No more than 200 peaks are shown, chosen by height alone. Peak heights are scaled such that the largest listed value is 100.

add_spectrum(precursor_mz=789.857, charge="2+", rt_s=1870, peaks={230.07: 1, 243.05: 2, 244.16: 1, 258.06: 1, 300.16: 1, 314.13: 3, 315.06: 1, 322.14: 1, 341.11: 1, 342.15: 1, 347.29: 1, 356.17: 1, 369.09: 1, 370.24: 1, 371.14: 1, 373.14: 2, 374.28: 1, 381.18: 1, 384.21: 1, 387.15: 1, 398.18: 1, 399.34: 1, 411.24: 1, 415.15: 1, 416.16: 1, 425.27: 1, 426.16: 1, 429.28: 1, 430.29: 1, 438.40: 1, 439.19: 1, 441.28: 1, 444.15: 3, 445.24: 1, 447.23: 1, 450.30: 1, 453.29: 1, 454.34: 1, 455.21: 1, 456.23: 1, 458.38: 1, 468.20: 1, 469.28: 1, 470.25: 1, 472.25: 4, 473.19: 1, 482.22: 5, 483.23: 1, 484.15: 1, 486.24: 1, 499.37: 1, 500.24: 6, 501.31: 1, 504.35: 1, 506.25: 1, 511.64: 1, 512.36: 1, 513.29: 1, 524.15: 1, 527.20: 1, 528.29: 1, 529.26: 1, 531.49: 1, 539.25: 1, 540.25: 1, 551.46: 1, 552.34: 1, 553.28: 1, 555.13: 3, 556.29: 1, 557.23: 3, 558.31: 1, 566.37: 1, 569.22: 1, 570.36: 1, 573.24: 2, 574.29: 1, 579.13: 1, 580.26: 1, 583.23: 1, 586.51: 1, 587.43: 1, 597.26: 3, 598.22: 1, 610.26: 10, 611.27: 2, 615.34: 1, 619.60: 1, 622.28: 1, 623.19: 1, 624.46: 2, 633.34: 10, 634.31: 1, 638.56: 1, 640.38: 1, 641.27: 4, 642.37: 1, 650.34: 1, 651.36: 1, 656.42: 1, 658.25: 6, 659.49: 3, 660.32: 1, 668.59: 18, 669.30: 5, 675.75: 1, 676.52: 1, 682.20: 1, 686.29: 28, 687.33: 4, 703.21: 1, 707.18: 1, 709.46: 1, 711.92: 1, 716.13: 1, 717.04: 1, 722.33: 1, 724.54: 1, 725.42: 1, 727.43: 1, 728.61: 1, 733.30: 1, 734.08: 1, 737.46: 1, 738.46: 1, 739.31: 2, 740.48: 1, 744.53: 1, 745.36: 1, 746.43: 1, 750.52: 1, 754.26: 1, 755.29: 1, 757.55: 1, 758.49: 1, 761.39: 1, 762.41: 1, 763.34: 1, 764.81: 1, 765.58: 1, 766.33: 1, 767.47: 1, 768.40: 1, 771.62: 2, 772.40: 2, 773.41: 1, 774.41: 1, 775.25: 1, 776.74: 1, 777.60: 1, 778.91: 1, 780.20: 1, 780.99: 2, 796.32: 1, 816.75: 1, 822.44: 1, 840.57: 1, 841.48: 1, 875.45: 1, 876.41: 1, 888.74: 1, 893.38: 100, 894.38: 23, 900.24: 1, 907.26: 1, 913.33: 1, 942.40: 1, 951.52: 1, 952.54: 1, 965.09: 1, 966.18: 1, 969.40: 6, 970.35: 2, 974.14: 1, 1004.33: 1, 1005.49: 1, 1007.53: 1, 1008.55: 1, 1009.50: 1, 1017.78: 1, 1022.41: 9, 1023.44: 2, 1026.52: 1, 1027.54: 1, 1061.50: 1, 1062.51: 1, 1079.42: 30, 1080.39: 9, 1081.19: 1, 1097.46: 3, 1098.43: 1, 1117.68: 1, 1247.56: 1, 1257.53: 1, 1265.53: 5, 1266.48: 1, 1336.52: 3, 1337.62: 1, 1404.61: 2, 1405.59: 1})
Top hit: LEAWGEPGEGAC[+57.0215]FR (0.99)
PTMs: carbamidomethylation on C12; Cleavages seen: 7 of 13; Protein match: Sensor histidine kinase MtrB (mtrB, P9WGK9); Location: 499-512; Measured neutral mass: 1577.699 Da
Fragment assignments:
* 610.26 = y5
* 893.38 = y8
* 1022.41 = y9
* 1079.42 = y10
* 1265.53 = y11
* 633.34 = y11 2+
* 1336.52 = y12
* 668.59 = y12 2+
* 314.13 = b3
* 500.24 = b4
* 557.23 = b5
* 686.29 = b6
* 969.40 = b9
* 1097.46 = b11
* 472.25 = a4
* 658.25 = a6
* 501.31 = b4 isotope
* 558.31 = b5 isotope
* 611.27 = y5 isotope
* 687.33 = b6 isotope
* 894.38 = y8 isotope
* 970.35 = b9 isotope
* 1023.44 = y9 isotope
* 1080.39 = y10 isotope
* 1098.43 = b11 isotope
* 1266.48 = y11 isotope
* 1337.62 = y12 isotope

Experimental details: The sample was taken from Mycobacterium tuberculosis variant bovis BCG. The proteomes of membrane vesicles (extracellular vesicles) from Mycobacterium bovis BCG were compared between two culture conditions: static culture in Sauton's medium, used for vaccine production, and planktonic culture in Mueller-Hinton II broth. Two samples came from each condition. The sample: strain: BCG; material: membrane vesicles; extract: SDS-PAGE in-gel tryptic digest. Protease for the digest: trypsin. Instrument = LTQ Orbitrap Velos Pro. Expect fragment mass errors of up to 0.5 m/z.